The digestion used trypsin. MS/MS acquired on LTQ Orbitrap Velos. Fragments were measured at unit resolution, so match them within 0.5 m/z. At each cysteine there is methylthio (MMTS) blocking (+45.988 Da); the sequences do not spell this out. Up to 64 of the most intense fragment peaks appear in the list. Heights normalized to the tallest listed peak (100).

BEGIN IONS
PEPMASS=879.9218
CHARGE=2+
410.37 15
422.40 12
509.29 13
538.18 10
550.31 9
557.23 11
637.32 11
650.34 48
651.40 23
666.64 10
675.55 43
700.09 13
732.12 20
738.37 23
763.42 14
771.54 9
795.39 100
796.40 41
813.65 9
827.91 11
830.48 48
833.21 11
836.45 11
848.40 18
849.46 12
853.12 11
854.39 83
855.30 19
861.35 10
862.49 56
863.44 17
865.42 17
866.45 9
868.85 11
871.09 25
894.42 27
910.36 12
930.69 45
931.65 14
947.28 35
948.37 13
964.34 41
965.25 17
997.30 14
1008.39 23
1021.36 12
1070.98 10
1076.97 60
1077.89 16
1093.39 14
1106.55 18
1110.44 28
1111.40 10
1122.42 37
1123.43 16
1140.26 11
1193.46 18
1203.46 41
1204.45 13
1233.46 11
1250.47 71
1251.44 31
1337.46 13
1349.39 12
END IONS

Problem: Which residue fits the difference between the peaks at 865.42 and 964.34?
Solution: The distance between the peaks is 98.92, which fits the residue mass of valine (V), 99.07.

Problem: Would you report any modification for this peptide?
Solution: No.

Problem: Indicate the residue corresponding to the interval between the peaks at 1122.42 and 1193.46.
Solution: gap=71.04; residue=alanine (A); residue mass=71.04

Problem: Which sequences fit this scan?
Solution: CFIVGANNVGSTQFQK
Match probability: 0.99

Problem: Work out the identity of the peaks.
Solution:
a5: 538.18
y4: 550.31
b6: 637.32
y13++: 675.55
y6: 738.37
y7: 795.39
y7 iso1: 796.40
b8: 865.42
b8 iso1: 866.45
prec-H2O++: 871.09
y8: 894.42
b9-NH3: 947.28
b9-NH3 iso1: 948.37
b9: 964.34
b9 iso1: 965.25
y9: 1008.39
b10: 1021.36
y10: 1122.42
y10 iso1: 1123.43
y11: 1193.46
y12-NH3: 1233.46
y12: 1250.47
y12 iso1: 1251.44
b13: 1337.46

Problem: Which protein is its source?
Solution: 60S acidic ribosomal protein P0 (BEMITA_LOCUS13547, A0A9P0ALH3), residues 27 to 42.

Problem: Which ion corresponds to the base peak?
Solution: m/z 795.39 is identified as y7, representing the last 7 residues (GSTQFQK), charge 1+.

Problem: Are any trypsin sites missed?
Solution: No missed sites.